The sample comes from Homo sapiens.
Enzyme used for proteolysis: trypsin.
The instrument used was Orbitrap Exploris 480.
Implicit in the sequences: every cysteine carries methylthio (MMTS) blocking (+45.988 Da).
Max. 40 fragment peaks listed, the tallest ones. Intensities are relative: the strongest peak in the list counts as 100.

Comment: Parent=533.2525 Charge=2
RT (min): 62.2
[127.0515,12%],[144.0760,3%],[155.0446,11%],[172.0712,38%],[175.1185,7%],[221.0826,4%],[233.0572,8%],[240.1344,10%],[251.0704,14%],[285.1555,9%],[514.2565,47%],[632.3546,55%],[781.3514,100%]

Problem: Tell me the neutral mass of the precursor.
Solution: (m/z − 1.00728) × 2 = 1064.490 Da.

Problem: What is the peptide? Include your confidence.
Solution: GNLCVNLMR (prob. 0.98)

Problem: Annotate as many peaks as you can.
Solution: 144.08: a2+, 155.04: b2-NH3+, 172.07: b2+, 175.12: y1+, 285.16: b3+, 632.35: y5+, 781.35: y6+

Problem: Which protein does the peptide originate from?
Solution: Complement C1q subcomponent subunit B (C1QB, P02746), residues 178 to 186.

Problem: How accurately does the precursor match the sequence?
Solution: By calculation the m/z is 533.2537, which means an error of -2.3 ppm.

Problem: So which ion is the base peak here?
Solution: The identity of the m/z 781.3514 peak is y6+: the last 6 residues (CVNLMR), charge 1+.